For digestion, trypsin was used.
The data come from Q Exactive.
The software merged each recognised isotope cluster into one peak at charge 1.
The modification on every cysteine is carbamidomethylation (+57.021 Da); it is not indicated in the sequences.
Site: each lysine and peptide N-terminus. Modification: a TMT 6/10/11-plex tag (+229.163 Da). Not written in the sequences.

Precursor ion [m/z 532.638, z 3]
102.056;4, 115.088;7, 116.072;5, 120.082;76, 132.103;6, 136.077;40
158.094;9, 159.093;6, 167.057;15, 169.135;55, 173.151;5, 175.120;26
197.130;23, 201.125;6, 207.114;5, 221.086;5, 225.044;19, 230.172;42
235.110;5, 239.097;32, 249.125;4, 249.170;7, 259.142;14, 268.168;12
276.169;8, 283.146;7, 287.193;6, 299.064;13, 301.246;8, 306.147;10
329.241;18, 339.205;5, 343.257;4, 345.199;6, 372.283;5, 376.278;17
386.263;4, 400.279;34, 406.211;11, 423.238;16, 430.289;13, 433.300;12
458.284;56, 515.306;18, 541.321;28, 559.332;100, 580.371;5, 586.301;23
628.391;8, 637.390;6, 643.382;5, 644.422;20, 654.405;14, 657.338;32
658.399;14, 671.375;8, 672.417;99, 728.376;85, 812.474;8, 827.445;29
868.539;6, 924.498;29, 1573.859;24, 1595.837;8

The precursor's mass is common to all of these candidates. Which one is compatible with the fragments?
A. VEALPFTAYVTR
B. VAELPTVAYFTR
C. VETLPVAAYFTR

C, which is VETLPVAAYFTR. Counting the matched b and y ions gives 4 for A, 7 for B and 13 for C.

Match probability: 99%
Assigned peaks: b(3) at 559.33; b(4) at 672.42; y(6) at 728.38; imm(F) at 120.08; b(2) at 458.28; internal PV-CO at 169.14; intact tag at 230.17; imm(Y) at 136.08; y(5) at 657.34; y(7) at 827.45; y(8) at 924.50; b(3)-H2O at 541.32; y(1) at 175.12; y(4) at 586.30; internal PV at 197.13; a(4) at 644.42; b(1) at 329.24; y(3) at 423.24; y(2)-NH3 at 259.14; b(4)-H2O at 654.41; a(2) at 430.29; internal PVA at 268.17; y(3)-NH3 at 406.21; internal AAY at 306.15; y(1)-NH3 at 158.09; a(1) at 301.25; y(2) at 276.17; b(6) at 868.54; internal PVAA at 339.21; internal AY at 235.11; internal AY-CO at 207.11; internal FT at 249.13; imm(E) at 102.06